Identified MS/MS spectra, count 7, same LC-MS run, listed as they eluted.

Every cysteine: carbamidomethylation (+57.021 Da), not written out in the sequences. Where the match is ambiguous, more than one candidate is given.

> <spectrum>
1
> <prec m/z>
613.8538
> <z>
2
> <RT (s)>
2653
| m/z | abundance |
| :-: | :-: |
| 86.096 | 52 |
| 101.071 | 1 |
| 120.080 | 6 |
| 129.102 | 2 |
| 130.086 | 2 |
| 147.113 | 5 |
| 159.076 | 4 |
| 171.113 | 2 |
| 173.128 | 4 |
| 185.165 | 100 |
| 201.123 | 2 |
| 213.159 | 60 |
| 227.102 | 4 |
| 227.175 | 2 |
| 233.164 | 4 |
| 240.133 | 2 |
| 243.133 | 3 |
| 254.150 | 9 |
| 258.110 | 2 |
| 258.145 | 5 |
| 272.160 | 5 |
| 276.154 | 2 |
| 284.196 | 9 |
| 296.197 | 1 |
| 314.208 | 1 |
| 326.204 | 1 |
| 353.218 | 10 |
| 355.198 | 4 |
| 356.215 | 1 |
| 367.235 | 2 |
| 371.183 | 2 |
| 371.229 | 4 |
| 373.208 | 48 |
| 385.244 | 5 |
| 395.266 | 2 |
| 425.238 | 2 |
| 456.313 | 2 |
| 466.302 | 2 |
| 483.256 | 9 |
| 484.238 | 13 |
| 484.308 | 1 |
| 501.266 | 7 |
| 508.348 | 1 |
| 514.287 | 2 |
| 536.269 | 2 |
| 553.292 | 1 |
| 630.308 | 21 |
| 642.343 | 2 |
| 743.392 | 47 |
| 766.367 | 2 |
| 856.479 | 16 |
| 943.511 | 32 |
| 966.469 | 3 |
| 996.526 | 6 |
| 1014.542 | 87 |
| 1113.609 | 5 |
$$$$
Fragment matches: 147.113 [y1], 276.154 [y2], 373.208 [y3], 501.266 [y4], 630.308 [y5], 743.392 [y6], 856.479 [y7], 943.511 [y8], 1014.542 [y9], 1113.609 [y10], 213.159 [b2], 284.196 [b3], 371.229 [b4], 484.308 [b5], 129.102 [y1-H2O], 130.086 [y1-NH3], 258.145 [y2-H2O], 355.198 [y3-H2O], 483.256 [y4-H2O], 484.238 [y4-NH3], 996.526 [y9-H2O], 353.218 [b4-H2O], 466.302 [b5-H2O], 185.165 [a2], 159.076 [internal-AS], 171.113 [internal-VA], 173.128 [internal-SI-CO], 201.123 [internal-SI], 227.102 [internal-PE], 227.175 [internal-IL], 243.133 [internal-LE], 254.150 [internal-ASI-H2O], 258.110 [internal-EQ], 272.160 [internal-ASI], 296.197 [internal-SIL-H2O], 314.208 [internal-SIL], 356.215 [internal-ILE], 385.244 [internal-ASIL], 86.096 [imm. L/I], 101.071 [imm. Q]
Call: LVASILEQPEK
Confidence in the match: confident, 99%
Alternatives: n/a

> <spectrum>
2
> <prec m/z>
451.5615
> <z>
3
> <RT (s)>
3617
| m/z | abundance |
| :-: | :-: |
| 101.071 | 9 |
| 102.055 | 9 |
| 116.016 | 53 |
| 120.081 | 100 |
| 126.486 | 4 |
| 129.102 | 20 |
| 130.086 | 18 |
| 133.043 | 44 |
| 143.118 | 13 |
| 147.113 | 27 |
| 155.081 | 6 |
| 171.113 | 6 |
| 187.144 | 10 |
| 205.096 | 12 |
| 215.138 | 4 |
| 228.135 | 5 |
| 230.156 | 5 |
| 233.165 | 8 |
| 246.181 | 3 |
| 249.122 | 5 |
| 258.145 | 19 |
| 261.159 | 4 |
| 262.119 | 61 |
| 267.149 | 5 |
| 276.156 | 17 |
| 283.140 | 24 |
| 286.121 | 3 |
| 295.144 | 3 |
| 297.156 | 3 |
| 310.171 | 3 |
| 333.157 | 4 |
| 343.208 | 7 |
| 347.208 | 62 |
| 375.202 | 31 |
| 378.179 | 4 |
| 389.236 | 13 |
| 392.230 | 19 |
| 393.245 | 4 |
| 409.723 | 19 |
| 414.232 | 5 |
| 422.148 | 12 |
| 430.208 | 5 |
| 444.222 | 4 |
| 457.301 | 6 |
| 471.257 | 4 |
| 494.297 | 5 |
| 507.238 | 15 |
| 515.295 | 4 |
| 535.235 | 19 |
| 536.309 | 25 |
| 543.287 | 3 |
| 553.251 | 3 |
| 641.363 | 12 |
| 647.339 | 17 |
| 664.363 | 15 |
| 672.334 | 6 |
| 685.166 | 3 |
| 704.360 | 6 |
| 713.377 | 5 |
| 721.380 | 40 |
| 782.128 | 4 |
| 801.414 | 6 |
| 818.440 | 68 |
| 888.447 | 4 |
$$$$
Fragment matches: 147.113 [y1], 276.156 [y2], 389.236 [y3], 536.309 [y4], 664.363 [y5], 721.380 [y6], 818.440 [y7], 409.723 [y7^2+], 205.096 [b2], 262.119 [b3], 375.202 [b4], 535.235 [b5], 129.102 [y1-H2O], 130.086 [y1-NH3], 258.145 [y2-H2O], 647.339 [y5-NH3], 704.360 [y6-NH3], 801.414 [y7-NH3], 347.208 [a4], 507.238 [a5], 143.118 [internal-GL-CO], 155.081 [internal-PG], 171.113 [internal-GL], 228.135 [internal-GGL], 233.165 [internal-FL-CO], 261.159 [internal-FL], 283.140 [internal-PGQ], 333.157 [internal-GQF], 430.208 [internal-PGQF], 672.334 [internal-PGQFLE], 101.071 [imm. Q], 102.055 [imm. E], 120.081 [imm. F], 133.043 [imm. C(cam)]
Call: FGGLCPGQFLEK
Confidence in the match: confident, 99%
Alternatives: n/a

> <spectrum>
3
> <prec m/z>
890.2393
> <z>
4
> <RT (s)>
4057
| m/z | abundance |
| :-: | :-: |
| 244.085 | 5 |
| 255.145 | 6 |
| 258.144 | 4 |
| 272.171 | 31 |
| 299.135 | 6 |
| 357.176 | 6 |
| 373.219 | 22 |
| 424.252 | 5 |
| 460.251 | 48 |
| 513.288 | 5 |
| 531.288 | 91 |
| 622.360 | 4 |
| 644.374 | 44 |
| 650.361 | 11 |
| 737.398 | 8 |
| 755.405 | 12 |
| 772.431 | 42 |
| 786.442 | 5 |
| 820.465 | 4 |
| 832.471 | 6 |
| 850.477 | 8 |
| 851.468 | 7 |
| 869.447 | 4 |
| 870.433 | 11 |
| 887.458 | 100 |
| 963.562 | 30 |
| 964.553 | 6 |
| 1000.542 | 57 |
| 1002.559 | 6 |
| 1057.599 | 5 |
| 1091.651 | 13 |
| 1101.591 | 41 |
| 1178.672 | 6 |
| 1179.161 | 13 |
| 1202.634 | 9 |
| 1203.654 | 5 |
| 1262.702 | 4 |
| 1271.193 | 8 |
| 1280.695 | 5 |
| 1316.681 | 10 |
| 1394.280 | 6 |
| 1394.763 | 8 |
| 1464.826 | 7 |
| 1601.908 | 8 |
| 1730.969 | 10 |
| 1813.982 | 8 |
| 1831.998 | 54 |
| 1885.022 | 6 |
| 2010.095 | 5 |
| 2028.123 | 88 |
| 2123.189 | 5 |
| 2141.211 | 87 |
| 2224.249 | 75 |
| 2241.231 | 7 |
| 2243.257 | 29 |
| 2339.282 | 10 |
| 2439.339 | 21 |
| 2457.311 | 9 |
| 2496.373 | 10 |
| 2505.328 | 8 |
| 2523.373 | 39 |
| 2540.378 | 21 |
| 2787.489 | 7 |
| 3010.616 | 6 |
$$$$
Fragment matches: 272.171 [y2], 373.219 [y3], 460.251 [y4], 531.288 [y5], 644.374 [y6], 772.431 [y7], 887.458 [y8], 1000.542 [y9], 1101.591 [y10], 1202.634 [y11], 1316.681 [y12], 258.144 [b3], 650.361 [b7], 737.398 [b8], 850.477 [b9], 963.562 [b10], 1091.651 [b11], 1601.908 [b15], 1730.969 [b16], 1831.998 [b17], 2028.123 [b19], 2141.211 [b20], 255.145 [y2-NH3], 755.405 [y7-NH3], 869.447 [y8-H2O], 870.433 [y8-NH3], 424.252 [b5-H2O], 832.471 [b9-H2O], 1813.982 [b17-H2O], 2123.189 [b20-H2O], 2224.249 [b21-H2O], 2339.282 [b22-NH3], 2439.339 [b23-H2O], 2540.378 [b24-H2O], 1271.193 [b24-NH3^2+], 3010.616 [b28-NH3], 357.176 [internal-LDQ]
Call: ASVLAAHSLIKPYIHETPVLTNTTLDQLASTPR
Confidence in the match: confident, 99%
Alternatives: n/a

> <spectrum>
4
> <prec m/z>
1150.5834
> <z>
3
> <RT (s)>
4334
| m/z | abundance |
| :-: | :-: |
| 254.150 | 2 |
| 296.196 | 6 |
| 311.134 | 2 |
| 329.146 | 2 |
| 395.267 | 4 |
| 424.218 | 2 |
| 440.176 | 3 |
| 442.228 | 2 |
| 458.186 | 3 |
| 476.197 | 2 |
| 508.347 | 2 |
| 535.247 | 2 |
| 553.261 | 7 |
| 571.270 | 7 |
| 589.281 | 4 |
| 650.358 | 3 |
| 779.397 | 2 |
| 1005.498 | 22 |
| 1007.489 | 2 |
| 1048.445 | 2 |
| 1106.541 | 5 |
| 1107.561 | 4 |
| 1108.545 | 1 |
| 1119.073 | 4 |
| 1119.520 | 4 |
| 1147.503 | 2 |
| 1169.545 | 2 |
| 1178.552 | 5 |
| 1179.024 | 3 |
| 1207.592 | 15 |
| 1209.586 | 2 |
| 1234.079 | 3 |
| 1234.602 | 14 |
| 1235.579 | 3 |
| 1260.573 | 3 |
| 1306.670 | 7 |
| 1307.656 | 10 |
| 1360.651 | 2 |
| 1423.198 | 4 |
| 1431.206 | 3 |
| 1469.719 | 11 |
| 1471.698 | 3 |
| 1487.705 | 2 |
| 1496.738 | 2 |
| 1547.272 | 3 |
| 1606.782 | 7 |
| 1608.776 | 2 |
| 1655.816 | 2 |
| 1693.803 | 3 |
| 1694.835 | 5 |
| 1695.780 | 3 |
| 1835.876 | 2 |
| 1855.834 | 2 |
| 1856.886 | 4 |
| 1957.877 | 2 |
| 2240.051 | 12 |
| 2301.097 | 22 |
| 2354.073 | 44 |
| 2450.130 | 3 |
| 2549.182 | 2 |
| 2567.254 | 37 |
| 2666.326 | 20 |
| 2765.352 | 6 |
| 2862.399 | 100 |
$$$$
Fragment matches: 650.358 [y5], 779.397 [y6], 1005.498 [y8], 1106.541 [y9], 1207.592 [y10], 1306.670 [y11], 1469.719 [y12], 1606.782 [y13], 1693.803 [y14], 1856.886 [y15], 2240.051 [y19], 2354.073 [y21], 1234.079 [y22^2+], 1431.206 [y26^2+], 589.281 [b6], 2450.130 [y22-NH3], 2549.182 [y23-NH3], 254.150 [b3-H2O], 442.228 [b5-H2O], 571.270 [b6-H2O], 296.196 [internal-PVV], 508.347 [internal-PVVVL]
Call: LTGSTEPVVVLGGPANTYSHYVTTPEEYAIQR
Confidence in the match: fairly confident, 90%
Alternatives: n/a

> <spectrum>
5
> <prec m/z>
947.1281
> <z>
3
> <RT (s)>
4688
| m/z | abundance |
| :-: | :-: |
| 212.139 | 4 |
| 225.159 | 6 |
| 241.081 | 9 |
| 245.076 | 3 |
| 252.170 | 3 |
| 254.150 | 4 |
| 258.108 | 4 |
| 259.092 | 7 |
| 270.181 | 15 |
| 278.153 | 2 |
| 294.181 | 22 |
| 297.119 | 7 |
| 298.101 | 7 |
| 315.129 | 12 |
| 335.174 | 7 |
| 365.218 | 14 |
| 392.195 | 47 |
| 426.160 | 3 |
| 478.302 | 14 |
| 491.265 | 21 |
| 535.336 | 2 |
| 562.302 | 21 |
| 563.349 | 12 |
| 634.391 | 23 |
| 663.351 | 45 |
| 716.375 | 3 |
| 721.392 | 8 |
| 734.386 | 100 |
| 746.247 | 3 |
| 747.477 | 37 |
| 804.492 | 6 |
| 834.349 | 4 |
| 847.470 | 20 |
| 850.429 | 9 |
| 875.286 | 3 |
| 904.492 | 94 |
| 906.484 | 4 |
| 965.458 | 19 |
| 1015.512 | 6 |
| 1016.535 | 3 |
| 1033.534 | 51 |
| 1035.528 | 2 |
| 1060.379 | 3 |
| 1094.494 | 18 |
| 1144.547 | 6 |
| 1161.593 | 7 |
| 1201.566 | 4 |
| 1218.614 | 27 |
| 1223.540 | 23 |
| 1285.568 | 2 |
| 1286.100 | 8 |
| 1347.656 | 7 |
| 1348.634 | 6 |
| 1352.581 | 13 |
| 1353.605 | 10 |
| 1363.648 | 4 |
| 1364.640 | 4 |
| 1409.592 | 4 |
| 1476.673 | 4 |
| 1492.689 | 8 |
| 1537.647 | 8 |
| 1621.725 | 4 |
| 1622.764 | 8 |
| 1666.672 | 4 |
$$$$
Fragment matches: 278.153 [y2], 335.174 [y3], 392.195 [y4], 491.265 [y5], 562.302 [y6], 663.351 [y7], 734.386 [y8], 847.470 [y9], 904.492 [y10], 1033.534 [y11], 1161.593 [y12], 1218.614 [y13], 1347.656 [y14], 270.181 [b3], 563.349 [b6], 634.391 [b7], 747.477 [b8], 804.492 [b9], 716.375 [y8-H2O], 1094.494 [y22-H2O^2+], 252.170 [b3-H2O], 241.081 [internal-EE-H2O], 245.076 [internal-ED], 258.108 [internal-QE], 259.092 [internal-EE], 294.181 [internal-PPV], 297.119 [internal-EGQ-H2O], 315.129 [internal-EGQ], 365.218 [internal-PPVA], 478.302 [internal-PPVAL]
Call: GVLPPVALGGEEDEEEGQEGIATAVGGMK
Confidence in the match: confident, 99%
Alternatives: n/a

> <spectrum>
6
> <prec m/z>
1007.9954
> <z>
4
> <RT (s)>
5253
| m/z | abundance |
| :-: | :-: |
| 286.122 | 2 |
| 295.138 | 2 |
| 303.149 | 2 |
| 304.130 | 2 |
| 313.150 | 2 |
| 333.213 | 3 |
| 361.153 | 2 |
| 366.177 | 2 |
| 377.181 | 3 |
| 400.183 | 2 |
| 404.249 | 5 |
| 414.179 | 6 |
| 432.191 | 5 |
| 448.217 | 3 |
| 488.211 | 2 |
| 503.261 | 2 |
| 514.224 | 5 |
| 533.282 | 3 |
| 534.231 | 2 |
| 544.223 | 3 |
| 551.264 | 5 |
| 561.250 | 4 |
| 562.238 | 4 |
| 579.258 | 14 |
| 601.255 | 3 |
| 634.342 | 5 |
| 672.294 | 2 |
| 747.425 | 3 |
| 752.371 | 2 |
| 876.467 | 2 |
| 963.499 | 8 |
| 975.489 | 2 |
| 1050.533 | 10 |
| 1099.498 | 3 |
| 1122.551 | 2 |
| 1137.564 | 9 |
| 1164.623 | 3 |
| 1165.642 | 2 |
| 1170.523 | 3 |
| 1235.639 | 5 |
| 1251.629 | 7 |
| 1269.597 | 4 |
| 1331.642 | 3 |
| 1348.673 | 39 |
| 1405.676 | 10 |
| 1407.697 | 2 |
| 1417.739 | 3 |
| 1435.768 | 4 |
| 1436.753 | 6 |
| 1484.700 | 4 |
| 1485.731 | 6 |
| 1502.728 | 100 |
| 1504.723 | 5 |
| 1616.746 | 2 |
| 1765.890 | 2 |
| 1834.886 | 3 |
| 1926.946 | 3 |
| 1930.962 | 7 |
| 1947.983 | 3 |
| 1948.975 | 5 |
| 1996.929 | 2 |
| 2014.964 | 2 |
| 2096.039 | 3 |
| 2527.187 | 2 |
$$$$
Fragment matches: 333.213 [y3], 404.249 [y4], 634.342 [y6], 747.425 [y7], 876.467 [y8], 963.499 [y9], 1050.533 [y10], 1137.564 [y11], 1348.673 [y13], 1405.676 [y14], 1502.728 [y15], 304.130 [b3], 432.191 [b4], 579.258 [b5], 1331.642 [y13-NH3], 286.122 [b3-H2O], 414.179 [b4-H2O], 561.250 [b5-H2O], 562.238 [b5-NH3], 551.264 [a5], 295.138 [internal-SPQ-H2O], 313.150 [internal-SPQ], 361.153 [internal-MTQ], 366.177 [internal-NPGP], 377.181 [internal-TQF], 400.183 [internal-SPSQ], 488.211 [internal-PQFD], 514.224 [internal-PSQSN], 672.294 [internal-PSPQFD]
Call: AMTQFPSPQFDLSLHLLSPSQSNPGPNSSSELTEAVSK
Confidence in the match: fairly confident, 90%
Alternatives: n/a

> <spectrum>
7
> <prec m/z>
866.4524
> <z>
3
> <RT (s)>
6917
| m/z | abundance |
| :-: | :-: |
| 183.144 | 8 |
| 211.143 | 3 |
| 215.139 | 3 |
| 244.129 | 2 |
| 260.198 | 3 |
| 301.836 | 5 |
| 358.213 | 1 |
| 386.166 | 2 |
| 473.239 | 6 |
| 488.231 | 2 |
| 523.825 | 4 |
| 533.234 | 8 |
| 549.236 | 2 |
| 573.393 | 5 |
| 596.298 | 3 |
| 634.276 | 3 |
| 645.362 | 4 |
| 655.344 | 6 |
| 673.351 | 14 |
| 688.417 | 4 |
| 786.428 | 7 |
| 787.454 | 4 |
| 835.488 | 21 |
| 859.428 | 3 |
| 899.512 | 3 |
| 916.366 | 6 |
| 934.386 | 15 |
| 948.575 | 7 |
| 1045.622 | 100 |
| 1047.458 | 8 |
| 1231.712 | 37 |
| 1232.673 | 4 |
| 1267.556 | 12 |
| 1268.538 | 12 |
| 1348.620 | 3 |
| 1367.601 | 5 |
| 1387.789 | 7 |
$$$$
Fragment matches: 260.198 [y2], 573.393 [y5], 688.417 [y6], 835.488 [y7], 948.575 [y8], 1045.622 [y9], 1231.712 [y10], 1387.789 [y12], 934.386 [b9], 1267.556 [b12], 1348.620 [b13-H2O], 215.139 [a2], 211.143 [internal-PL], 358.213 [internal-PLF], 473.239 [internal-PLFD], 673.351 [internal-PLFDSL]
Call: LEGCTTSGQIYGVWPLFDSLILK
Confidence in the match: confident, 99%
Alternatives: n/a

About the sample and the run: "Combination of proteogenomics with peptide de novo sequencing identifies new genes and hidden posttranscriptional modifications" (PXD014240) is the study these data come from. Biological source: Sordaria macrospora. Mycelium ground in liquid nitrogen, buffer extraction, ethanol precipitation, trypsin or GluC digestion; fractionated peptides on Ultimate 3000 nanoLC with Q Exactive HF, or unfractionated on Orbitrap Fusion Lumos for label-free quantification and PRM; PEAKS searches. Sample details: strain: R19027 (wild type); genotype: wild type; genome: PRJNA391581; material: mycelium; time: 7 days; medium: BMM liquid medium; method: trypsin digestion, pH 8. enzyme=trypsin.